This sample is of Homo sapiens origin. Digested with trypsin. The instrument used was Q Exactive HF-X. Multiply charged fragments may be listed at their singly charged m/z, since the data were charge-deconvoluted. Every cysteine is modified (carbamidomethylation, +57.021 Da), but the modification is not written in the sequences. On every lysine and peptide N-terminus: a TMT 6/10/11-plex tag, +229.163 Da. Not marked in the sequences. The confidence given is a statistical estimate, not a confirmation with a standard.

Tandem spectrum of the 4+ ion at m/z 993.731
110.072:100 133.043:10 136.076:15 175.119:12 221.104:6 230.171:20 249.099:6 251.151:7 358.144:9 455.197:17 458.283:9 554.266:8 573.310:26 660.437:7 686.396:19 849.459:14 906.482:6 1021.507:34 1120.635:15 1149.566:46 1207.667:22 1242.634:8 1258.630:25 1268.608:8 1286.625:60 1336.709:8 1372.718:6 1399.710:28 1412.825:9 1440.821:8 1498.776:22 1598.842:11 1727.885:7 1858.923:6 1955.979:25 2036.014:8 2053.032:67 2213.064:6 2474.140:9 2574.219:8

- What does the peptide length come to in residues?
  29 amino acid residues.

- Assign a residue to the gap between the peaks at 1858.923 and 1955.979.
  Peak-to-peak difference 97.056; matches proline (P), residue mass 97.053.

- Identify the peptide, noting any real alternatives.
  IDDIYGDQHLVCTCPPMEVYESPFSEQKR (confident)

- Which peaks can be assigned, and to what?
  110.072 imm(H), 133.043 imm(C(cam)), 136.076 imm(Y), 175.119 y1, 230.171 intact tag, 251.151 int HL, 358.144 int PME, 455.197 int PPME, 458.283 b2, 554.266 int PPMEV, 573.310 b3, 660.437 y3, 686.396 b4, 849.459 b5, 906.482 b6, 1021.507 b7, 1120.635 y7, 1149.566 b8, 1207.667 y8, 1258.630 a9, 1268.608 b9-H2O, 1286.625 b9, 1336.709 y9, 1399.710 b10, 1498.776 b11, 1598.842 y11, 1727.885 y12, 1858.923 y13, 1955.979 y14, 2036.014 y15-NH3, 2053.032 y15, 2213.064 y16, 2474.140 y18